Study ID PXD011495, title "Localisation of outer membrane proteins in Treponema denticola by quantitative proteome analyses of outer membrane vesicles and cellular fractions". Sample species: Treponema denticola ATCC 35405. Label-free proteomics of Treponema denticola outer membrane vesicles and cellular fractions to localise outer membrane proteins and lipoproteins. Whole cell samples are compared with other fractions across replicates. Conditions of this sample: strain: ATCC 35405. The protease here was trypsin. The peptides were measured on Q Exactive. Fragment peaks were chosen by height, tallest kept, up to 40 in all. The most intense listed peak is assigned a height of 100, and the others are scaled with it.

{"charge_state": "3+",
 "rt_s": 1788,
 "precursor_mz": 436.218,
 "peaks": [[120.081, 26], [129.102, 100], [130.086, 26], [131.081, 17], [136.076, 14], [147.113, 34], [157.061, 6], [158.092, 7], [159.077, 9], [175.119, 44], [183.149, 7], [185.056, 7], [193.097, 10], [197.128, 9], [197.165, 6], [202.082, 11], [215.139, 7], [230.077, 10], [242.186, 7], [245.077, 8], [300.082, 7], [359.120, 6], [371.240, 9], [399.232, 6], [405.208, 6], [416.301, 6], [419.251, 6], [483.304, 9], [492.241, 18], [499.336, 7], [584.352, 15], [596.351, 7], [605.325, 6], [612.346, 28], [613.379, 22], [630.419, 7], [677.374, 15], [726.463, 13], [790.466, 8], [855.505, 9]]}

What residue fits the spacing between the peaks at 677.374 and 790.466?
The separation is 113.092, consistent with leucine or isoleucine (L/I) at residue mass 113.084.

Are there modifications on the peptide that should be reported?
Yes: oxidation on M8.

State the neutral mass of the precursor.
Neutral mass: 1305.632 Da; formula: (m/z − 1.00728) × 3.

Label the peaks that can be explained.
[(129.102, "y1-H2O"), (130.086, "y1-NH3"), (131.081, "a2"), (147.113, "y1"), (159.077, "b2"), (416.301, "y3"), (499.336, "y4-CH4SO"), (613.379, "y5-CH4SO"), (677.374, "y5"), (726.463, "y6-CH4SO"), (790.466, "y6"), (855.505, "y7-CH4SO")]

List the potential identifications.
ASNDELNM[+15.9949]LRK
Conf.: 99%

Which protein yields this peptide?
Outer membrane protein, putative (TDE_2602, Q73JH3), residues 106 to 116.

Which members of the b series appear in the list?
b2.

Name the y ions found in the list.
y1, y3, y5 and y6.

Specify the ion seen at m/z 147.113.
The annotation at m/z 147.113 is y1, which stands for the last residue (K), charge 1+.